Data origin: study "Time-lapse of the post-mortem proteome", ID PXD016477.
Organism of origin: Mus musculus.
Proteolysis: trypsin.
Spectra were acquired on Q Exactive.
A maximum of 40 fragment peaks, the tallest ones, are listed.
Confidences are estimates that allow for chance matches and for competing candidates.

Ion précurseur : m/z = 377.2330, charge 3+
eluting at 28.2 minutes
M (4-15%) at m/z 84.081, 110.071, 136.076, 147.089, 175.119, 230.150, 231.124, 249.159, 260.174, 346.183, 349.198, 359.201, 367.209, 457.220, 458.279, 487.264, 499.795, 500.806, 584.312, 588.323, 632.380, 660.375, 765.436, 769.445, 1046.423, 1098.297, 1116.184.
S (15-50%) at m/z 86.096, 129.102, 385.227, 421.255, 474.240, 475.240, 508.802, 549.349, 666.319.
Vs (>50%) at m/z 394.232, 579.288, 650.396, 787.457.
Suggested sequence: LTKHTKFVR, probability 99%
Formula: C52H88N16O12
Monoisotopic mass: 1128.6768 Da
Precursor error: +0.4 ppm
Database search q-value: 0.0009
Residues the ladder does not order: F7-V8
Marked peaks: y5 650.396, y6 787.457, y6(2+) 394.232, y6-H2O(2+) 385.227, y8(2+) 508.802, y4 549.349, y3 421.255, imm L/I 86.096, y8-H2O(2+) 499.795, y6-H2O 769.445, y7(2+) 458.279, TKH-H2O internal 349.198, y1 175.119, imm K-NH3 84.081, imm H 110.071, TK internal 230.150, TKH internal 367.209